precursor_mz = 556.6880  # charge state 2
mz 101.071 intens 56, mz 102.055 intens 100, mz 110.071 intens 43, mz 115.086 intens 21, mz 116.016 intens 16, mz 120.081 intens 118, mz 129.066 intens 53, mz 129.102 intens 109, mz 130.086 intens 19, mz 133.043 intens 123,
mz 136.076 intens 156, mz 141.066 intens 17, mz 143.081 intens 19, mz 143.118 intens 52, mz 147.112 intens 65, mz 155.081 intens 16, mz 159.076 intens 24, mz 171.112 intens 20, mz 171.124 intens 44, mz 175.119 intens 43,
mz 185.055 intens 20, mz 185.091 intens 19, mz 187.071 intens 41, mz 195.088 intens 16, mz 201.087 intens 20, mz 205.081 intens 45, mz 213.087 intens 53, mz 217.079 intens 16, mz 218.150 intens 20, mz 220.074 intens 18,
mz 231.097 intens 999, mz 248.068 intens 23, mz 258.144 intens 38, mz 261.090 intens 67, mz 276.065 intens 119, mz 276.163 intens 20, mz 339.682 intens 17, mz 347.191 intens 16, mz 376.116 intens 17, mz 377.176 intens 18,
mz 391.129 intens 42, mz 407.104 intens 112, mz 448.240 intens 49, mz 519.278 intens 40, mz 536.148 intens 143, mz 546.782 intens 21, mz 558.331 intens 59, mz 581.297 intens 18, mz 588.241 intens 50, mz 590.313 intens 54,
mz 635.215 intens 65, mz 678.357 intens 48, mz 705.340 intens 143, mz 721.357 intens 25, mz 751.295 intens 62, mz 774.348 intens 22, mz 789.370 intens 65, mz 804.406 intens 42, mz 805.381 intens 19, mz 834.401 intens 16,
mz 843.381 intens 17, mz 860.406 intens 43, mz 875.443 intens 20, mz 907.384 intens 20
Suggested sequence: C[Carbamidomethyl]DMEVSC[Carbamidomethyl]PD
How sure: very strong
Formula: C41H65N11O19S3
Theoretical neutral mass: 1111.3620 Da
Intensity explained: 48%
Bond coverage: 6 of 8
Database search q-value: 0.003
Protein match: Progranulin (GRN, P28799)
Organism: Homo sapiens
Termini: one end was not made by the enzyme
Peaks accounted for: 231.097: y2, 391.129: y3, 276.065: b2, 407.104: b3, 536.148: b4, 635.215: b5, 213.087: y2-H2O, 133.043: a1, 248.068: a2, 261.090: internal-ME, 376.116: internal-DME, 102.055: Imm-E

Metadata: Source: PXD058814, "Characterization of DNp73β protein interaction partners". Sample origin: Homo sapiens. Recorded for this sample: strain: Saos-2; material: cells; genotype: adenoviral overexpression of DNp73beta; extract: co-immunoprecipitate. Digest: trypsin. The measurements used Q Exactive HF as the mass spectrometer and HCD for fragmentation.